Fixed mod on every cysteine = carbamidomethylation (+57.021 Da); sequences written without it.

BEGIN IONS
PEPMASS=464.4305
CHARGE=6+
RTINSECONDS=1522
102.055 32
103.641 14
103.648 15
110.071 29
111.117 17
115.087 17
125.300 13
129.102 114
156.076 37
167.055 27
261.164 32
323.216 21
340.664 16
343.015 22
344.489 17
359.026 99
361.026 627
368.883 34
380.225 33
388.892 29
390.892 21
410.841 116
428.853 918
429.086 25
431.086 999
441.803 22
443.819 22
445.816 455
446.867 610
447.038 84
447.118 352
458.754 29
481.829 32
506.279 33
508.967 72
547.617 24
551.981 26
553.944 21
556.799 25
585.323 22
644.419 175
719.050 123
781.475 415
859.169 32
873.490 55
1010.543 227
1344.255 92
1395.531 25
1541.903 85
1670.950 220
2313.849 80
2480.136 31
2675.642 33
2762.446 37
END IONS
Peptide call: KTTTRKIVDGRVVSETNDTRVLRH
Estimated confidence: 0.60
Observed mass: 2780.539 Da
Peak identities:
y1: 156.08
y6: 781.48
y6^3: 261.16
y8: 1010.54
b14: 1541.90
b15: 1670.95
imm E: 102.06
imm H: 110.07

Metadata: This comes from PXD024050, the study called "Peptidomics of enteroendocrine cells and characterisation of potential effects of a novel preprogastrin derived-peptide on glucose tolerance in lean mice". In terms of species, the sample is from Mus musculus. Protease digestion: not performed. MS/MS acquired on Q Exactive.